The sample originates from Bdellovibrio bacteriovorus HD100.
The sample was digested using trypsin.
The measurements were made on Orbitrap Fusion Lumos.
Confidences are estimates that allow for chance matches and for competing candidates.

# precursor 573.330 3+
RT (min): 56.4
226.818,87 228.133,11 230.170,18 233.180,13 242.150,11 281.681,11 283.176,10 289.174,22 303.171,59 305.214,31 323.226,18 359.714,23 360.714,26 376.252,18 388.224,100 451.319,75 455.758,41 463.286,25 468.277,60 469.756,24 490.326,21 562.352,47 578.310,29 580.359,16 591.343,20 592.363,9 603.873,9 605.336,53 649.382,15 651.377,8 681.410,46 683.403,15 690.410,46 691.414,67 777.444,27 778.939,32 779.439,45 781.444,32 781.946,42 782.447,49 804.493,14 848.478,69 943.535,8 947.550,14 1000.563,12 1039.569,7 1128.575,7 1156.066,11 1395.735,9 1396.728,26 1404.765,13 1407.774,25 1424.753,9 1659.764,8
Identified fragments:
m/z 388.224: b4++
m/z 451.319: y1
m/z 468.277: b1
m/z 303.171: b2++
m/z 605.336: b2
m/z 562.352: y2-H2O
m/z 681.410: y3
m/z 305.214: whole tag
m/z 469.756: b5++
m/z 359.714: b3++
m/z 580.359: y2
m/z 1000.563: y6
m/z 281.681: y2-H2O++
m/z 943.535: y5
Potential peptides:
* (tmtpro)-YHLGYVTEK(tmtpro) | 99%
Modified residues: a TMTpro tag on the N-terminus and a TMTpro tag on K9; Formula: C68[13C]14H126N14[15N]4O21; Calculated mass: 1716.9696 Da; Matched intensity: 37%; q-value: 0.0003; Observed mass: 1716.968 Da; Residues whose order the peaks leave open: none